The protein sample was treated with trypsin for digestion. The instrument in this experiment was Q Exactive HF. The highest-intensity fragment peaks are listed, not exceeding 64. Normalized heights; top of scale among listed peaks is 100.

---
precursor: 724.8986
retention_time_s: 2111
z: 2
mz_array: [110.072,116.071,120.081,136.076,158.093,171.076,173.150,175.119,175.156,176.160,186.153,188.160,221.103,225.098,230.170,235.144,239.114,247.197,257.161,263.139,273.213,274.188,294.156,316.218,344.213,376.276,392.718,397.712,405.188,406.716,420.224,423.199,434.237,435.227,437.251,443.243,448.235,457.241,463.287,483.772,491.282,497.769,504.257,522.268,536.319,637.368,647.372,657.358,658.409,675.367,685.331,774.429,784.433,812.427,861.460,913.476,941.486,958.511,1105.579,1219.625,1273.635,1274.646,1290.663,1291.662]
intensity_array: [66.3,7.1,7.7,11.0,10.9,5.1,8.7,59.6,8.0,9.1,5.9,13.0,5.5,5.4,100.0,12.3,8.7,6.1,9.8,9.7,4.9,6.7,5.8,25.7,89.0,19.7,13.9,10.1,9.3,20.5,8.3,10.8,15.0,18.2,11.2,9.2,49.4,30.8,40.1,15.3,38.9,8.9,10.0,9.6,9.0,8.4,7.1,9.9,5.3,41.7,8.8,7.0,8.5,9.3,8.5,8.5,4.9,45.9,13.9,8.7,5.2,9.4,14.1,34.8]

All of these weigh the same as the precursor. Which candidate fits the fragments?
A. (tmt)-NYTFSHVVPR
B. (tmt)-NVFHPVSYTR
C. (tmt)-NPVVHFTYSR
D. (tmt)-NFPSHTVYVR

D, sequence (tmt)-NFPSHTVYVR. The number of matched b and y ions is 3 for A, 3 for B, 3 for C and 16 for D.

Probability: 0.99
Ions assigned:
110.072 → immonium H
120.081 → immonium F
136.076 → immonium Y
158.093 → y1-NH3
175.119 → y1
221.103 → internal HT-H2O
225.098 → internal SH
230.170 → intact tag
235.144 → internal VY-CO
239.114 → internal HT
257.161 → y2-NH3
263.139 → internal VY
274.188 → y2
316.218 → a1
344.213 → b1
397.712 → b5-H2O++
406.716 → b5++
420.224 → y3-NH3
423.199 → internal PSHT
437.251 → y3
448.235 → b6-H2O++
457.241 → b6++
463.287 → a2
491.282 → b2
497.769 → b7-H2O++
522.268 → internal PSHTV
536.319 → y4
637.368 → y5
647.372 → a4
657.358 → b4-H2O
675.367 → b4
685.331 → internal PSHTVY
774.429 → y6
784.433 → a5
812.427 → b5
861.460 → y7
913.476 → b6
941.486 → y8-NH3
958.511 → y8
1105.579 → y9